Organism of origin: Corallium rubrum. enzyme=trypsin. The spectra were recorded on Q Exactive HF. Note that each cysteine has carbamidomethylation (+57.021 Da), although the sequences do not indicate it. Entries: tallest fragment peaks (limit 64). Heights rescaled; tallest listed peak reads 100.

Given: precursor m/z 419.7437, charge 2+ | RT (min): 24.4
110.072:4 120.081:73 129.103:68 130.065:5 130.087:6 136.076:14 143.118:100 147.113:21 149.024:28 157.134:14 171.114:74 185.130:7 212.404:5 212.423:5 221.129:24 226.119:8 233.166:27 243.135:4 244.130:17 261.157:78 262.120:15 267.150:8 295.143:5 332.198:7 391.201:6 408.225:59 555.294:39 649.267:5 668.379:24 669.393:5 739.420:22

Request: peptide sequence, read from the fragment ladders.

Precursor m/z = 419.7437, charge = 2+, neutral mass = 837.473 Da.

The y series is read from the C-terminus and starts from water plus a proton (19.018):
y1 147.113: +128.095 = K
y2 261.157: +114.044 = N
y3 408.225: +147.068 = F
y4 555.294: +147.069 = F
y5 668.379: +113.085 = L/I
y6 739.420: +71.041 = A
Remaining mass between the last y ion and MH+: 99.06 = V

Assigned peptide VALFFNK, theoretical mass 837.475 Da. The steps do not tell L from I, so the letters chosen there are not shown by the ladders.

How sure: 99%
Ions assigned: 120.081 -> imm(F); 129.103 -> y(1)-H2O; 130.087 -> y(1)-NH3; 143.118 -> a(2); 147.113 -> y(1); 157.134 -> AL-CO internal; 171.114 -> b(2); 185.130 -> AL internal; 244.130 -> y(2)-NH3; 261.157 -> y(2); 262.120 -> FN internal; 267.150 -> FF-CO internal; 295.143 -> FF internal; 332.198 -> ALF internal; 391.201 -> y(3)-NH3; 408.225 -> y(3); 555.294 -> y(4); 668.379 -> y(5); 739.420 -> y(6)